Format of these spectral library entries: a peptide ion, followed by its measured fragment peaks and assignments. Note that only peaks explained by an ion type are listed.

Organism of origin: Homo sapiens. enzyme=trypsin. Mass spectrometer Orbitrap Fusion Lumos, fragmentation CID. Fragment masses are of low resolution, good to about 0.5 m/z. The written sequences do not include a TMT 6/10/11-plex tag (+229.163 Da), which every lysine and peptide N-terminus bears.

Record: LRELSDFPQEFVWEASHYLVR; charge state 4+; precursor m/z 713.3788
472.4	563	b_6++
546.0	199	b_7++
550.4	175	y_4
658.5	276	b_9++
687.4	129	y_5
723.0	601	b_10++
774.4	243	y_6
796.6	759	b_11++
832.6	94	y_13++
845.8	999	b_12++
939.1	268	b_13++
943.7	150	b_6
954.7	350	y_15++
974.5	263	y_8
1039.2	106	b_15++
1082.6	137	b_16++
1160.5	258	y_9
1161.6	115	y_9 iso1
P(correct): 99%

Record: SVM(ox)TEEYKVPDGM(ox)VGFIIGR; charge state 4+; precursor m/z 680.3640
345.2	63	y_3
388.3	130	a_2
458.3	51	y_4
589.4	298	y_11++
605.3	73	y_5
638.9	64	y_12++
662.4	246	y_6
663.4	71	y_6 iso1
664.3	85	b_4
722.0	467	b_8++
771.5	999	b_9++
817.4	50	y_13++
877.6	50	b_11++
899.1	71	y_14++
922.4	80	b_6
963.6	90	y_15++
979.3	88	b_13++
1159.6	64	y_11-H2O
1177.5	336	y_11
1178.5	141	y_11 iso1
P(correct): 99%

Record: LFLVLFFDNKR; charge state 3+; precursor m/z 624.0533
315.2	235	a_1
323.8	999	y_3++
343.3	187	b_1
472.4	259	b_2-H2O
490.3	179	b_2
603.3	717	b_3
702.5	455	b_4
764.3	454	y_10++
815.7	434	b_5
962.6	223	b_6
1224.7	360	b_8
1225.7	210	b_8 iso1
P(correct): 99%